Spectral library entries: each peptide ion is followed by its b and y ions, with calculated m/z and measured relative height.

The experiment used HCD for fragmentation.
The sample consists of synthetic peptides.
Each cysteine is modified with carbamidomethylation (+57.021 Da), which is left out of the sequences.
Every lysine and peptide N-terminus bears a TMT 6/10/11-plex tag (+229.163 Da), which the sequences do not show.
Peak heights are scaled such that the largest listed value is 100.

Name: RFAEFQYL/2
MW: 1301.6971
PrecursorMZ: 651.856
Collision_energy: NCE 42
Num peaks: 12
132.102 19 y_1
295.165 19 y_2
367.213 100 b_4++
386.271 17 b_1
440.748 28 b_5++
504.777 42 b_6++
533.340 3 b_2
586.309 1 b_7++
604.377 7 b_3
733.419 44 b_4
880.488 23 b_5
1008.546 13 b_6

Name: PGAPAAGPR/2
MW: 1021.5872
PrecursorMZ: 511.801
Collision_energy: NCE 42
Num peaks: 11
175.119 100 y_1
272.172 16 y_2
384.244 21 b_2
400.230 10 y_4
455.282 73 b_3
568.320 32 y_6
623.371 53 b_5
639.357 7 y_7
694.409 36 b_6
696.379 20 y_8
751.430 36 b_7

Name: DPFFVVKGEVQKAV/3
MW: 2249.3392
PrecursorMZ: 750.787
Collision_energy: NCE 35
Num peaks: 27
118.086 2 y_1
189.123 1 y_2
345.197 100 b_1
442.250 2 b_2
546.381 7 y_3
589.318 8 b_3
646.394 17 b_7++
658.919 10 y_8++
674.440 12 y_4
674.905 4 b_8++
708.453 16 y_9++
736.387 12 b_4
739.426 20 b_9++
757.987 12 y_10++
773.508 9 y_5
788.961 8 b_10++
831.521 9 y_11++
835.455 11 b_5
852.990 7 b_11++
902.551 4 y_6
905.056 3 y_12++
934.524 6 b_6
953.582 64 y_13++
959.572 20 y_7
1316.830 3 y_8
1415.899 2 y_9
1514.967 2 y_10

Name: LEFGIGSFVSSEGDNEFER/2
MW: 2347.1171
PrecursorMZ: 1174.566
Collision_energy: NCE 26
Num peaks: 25
175.119 54 y_1
304.162 4 y_2
343.254 52 b_1
451.230 23 y_3
472.297 88 b_2
580.273 4 y_4
619.365 38 b_3
676.387 44 b_4
694.315 100 y_5
789.471 44 b_5
846.492 21 b_6
866.364 29 y_7
933.524 19 b_7
995.406 4 y_8
1080.593 19 b_8
1169.471 23 y_10
1179.661 23 b_9
1266.693 8 b_10
1353.725 2 b_11
1415.607 6 y_12
1482.768 8 b_12
1502.639 6 y_13
1559.661 19 y_14
1654.816 10 b_14
1876.835 4 y_17

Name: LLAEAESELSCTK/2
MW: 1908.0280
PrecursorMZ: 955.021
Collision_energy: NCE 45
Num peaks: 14
343.254 100 b_1
376.276 21 y_1
456.338 55 b_2
477.323 12 y_2
527.375 31 b_3
637.354 8 y_3
656.418 31 b_4
724.386 9 y_4
727.455 12 b_5
837.470 3 y_5
856.498 10 b_6
943.530 4 b_7
1053.545 1 y_7
1072.572 3 b_8

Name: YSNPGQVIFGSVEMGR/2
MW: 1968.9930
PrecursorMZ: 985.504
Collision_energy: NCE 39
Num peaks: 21
175.119 24 y_1
232.140 12 y_2
363.181 34 y_3
393.234 53 b_1
480.266 49 b_2
492.223 7 y_4
591.292 8 y_5
594.308 78 b_3
678.324 7 y_6
735.345 23 y_7
748.383 14 b_5
876.441 44 b_6
882.414 31 y_8
975.510 29 b_7
995.498 33 y_9
1088.594 22 b_8
1094.566 19 y_10
1279.646 17 y_12
1376.699 100 y_13
1490.742 10 y_14
1577.774 17 y_15